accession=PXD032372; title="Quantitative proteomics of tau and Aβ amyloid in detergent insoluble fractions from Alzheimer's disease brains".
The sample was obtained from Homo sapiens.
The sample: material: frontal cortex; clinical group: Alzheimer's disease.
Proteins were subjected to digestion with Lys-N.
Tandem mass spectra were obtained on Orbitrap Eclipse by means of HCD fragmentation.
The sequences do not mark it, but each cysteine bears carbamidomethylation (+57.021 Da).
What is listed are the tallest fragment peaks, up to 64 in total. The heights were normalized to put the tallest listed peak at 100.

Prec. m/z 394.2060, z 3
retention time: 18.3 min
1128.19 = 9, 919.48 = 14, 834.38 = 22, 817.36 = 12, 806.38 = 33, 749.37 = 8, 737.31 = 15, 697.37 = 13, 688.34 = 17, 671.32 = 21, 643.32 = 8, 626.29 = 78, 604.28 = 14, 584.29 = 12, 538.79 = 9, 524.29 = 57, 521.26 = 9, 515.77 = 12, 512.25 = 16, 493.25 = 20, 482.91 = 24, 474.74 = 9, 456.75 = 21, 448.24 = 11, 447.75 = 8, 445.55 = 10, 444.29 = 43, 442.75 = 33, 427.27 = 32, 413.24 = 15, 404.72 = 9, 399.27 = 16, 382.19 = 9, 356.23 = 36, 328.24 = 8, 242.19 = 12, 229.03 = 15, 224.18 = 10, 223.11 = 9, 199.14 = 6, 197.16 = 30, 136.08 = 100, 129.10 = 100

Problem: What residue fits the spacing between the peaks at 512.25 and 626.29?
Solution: Observed difference: 114.04. Matching residue: asparagine (N). Residue mass: 114.04.

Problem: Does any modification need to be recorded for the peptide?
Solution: Negative.

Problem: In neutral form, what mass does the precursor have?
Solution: The expression (m/z − 1.00728) × 3 evaluates to 1179.596 Da.

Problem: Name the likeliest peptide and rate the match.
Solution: KIGGAQNRSYS (almost certain, 99%)

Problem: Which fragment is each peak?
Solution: immonium Y at 136.08; y5+ at 626.29; b4+ at 356.23; b5+ at 427.27; b9++ at 456.75; y4+ at 512.25; a5+ at 399.27; b8++ at 413.24; b2+ at 242.19; b9-NH3++ at 448.24; b2-H2O+ at 224.18; b8-NH3++ at 404.72; b9-H2O++ at 447.75

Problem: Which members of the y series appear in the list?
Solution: y4 and y5.

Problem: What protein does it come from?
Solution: Macrophage migration inhibitory factor (MIF, P14174), residues 67 to 77.

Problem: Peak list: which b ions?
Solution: b2, b4, b5, b8 and b9.

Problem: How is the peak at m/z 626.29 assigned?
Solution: m/z 626.29 is labelled y5+, which refers to the last 5 residues (NRSYS), charge 1+.